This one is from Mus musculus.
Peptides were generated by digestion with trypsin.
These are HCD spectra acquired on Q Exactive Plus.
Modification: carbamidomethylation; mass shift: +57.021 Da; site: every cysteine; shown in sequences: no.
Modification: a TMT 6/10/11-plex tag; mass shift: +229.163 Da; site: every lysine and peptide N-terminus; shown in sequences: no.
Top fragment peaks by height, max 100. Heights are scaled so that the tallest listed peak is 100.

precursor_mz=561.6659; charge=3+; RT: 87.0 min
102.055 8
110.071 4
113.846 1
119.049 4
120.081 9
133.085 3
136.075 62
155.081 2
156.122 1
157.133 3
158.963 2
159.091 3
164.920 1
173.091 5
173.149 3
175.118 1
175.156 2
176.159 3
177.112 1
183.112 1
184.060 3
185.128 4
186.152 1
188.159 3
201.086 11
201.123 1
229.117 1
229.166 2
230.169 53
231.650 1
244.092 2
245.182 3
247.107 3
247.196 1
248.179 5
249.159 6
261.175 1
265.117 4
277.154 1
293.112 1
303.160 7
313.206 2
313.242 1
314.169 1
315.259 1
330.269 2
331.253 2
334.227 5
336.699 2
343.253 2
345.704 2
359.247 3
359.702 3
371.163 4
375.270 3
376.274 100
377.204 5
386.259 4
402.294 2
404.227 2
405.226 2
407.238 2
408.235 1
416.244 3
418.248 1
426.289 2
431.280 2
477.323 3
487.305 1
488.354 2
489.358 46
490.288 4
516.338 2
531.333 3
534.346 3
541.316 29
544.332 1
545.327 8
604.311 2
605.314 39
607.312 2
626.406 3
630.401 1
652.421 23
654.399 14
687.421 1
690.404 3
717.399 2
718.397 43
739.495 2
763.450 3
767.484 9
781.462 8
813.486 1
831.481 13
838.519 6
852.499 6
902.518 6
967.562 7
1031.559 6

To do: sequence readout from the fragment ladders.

Precursor m/z 561.6659 at 3+ works out to 1681.976 Da neutral mass.

With water plus a proton (19.018) as the starting point, the y ladder from the C-terminus reads:
y1 376.274: +357.256 = K(+229.16)
y2 489.358: +113.084 = L/I
y3 652.421: +163.063 = Y
y4 781.462: +129.041 = E
y5 852.499: +71.037 = A
Remaining mass between the last y ion and MH+: 830.48 = a gap, not read here

The b ladder begins at 1.007 (a proton) and is read from the N-terminus:
b1 377.204: +376.197 = M(+15.99) with the terminal +229.16
b2 490.288: +113.084 = L/I
b3 605.314: +115.026 = D
b4 718.397: +113.083 = L/I
b5 831.481: +113.084 = L/I
b6 902.518: +71.037 = A
b7 1031.559: +129.041 = E
From the last b ion to the whole peptide (MH+ - H2O): 633.41 = a gap, not read here

Matched to M[Oxidation]LDILAEYLK, 1681.973 Da calc. Caveat: nothing in these steps tells L from I.

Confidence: fairly confident, 90%
Annotation:
E immonium 102.055
Y immonium 136.075
int. LA-CO 157.133
int. AE-CO 173.091
int. LA 185.128
int. AE 201.086
int. LD-CO 201.123
int. LD 229.117
intact tag 230.169
y2^2 245.182
int. YL-CO 249.159
int. EY-CO 265.117
int. YL 277.154
int. EY 293.112
int. LAE 314.169
y1-NH3 359.247
y1 376.274
b1 377.204
b2-CH4SO 426.289
y2 489.358
b2 490.288
b3-CH4SO 541.316
b3 605.314
y3 652.421
b4-CH4SO 654.399
a4 690.404
b4 718.397
y4-H2O 763.450
b5-CH4SO 767.484
y4 781.462
b5 831.481
b6-CH4SO 838.519
y5 852.499
b6 902.518
b7-CH4SO 967.562
b7 1031.559